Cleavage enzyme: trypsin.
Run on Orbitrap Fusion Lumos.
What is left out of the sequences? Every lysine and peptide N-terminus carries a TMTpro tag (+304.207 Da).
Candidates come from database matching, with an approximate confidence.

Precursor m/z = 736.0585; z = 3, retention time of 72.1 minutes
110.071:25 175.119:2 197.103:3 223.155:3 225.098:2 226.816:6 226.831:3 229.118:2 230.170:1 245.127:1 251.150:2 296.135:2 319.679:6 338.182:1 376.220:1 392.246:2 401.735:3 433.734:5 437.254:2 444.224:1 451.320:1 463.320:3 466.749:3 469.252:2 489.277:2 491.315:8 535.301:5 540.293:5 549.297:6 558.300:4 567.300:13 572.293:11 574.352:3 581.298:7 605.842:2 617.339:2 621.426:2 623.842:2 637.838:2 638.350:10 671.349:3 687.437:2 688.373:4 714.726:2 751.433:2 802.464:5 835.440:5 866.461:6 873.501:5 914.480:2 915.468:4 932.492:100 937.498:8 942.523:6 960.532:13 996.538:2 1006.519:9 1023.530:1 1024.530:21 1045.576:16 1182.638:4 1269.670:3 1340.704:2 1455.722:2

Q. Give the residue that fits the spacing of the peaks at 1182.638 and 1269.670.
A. The distance between the peaks is 87.032, which fits the residue mass of serine (S), 87.032.

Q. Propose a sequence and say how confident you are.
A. SVM[Oxidation]IDASHLPFAQNISR, probability 0.99

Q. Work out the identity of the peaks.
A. y8 = 932.492 | Imm-H = 110.071 | b7 = 1024.530 | y9 = 1045.576 | b7-CH4SO = 960.532 | b8-H2O²⁺ = 572.293 | b3 = 638.350 | b7-H2O = 1006.519 | b2 = 491.315 | b6 = 937.498 | b8²⁺ = 581.298 | b5 = 866.461 | b5-CH4SO = 802.464 | y7 = 835.440 | b6-CH4SO = 873.501 | y8-NH3 = 915.468 | y10 = 1182.638 | y6 = 688.373 | y8²⁺ = 466.749 | a2 = 463.320 | int SH-CO = 197.103 | y6-NH3 = 671.349 | b3-CH4SO = 574.352 | int HL-CO = 223.155 | y11 = 1269.670 | precursor-CH4SO³⁺ = 714.726 | y8-H2O = 914.480 | b4-CH4SO = 687.437 | b1 = 392.246 | y5 = 617.339 | int HL = 251.150 | y1 = 175.119 | b4 = 751.433 | int SH = 225.098 | b9²⁺ = 637.838 | int ID = 229.118 | y12 = 1340.704 | a7 = 996.538 | int ASH = 296.135 | y4 = 489.277 | y13 = 1455.722 | int PFAQ = 444.224 | int SHL = 338.182 | y2-NH3 = 245.127

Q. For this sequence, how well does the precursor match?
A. Theoretical m/z 736.0585; mass error 0.0 ppm.

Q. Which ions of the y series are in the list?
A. y1, y4, y5, y6, y7, y8, y9, y10, y11, y12 and y13.

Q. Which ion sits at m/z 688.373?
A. The signal at m/z 688.373 corresponds to y6, namely the last 6 residues (AQNISR), charge 1+.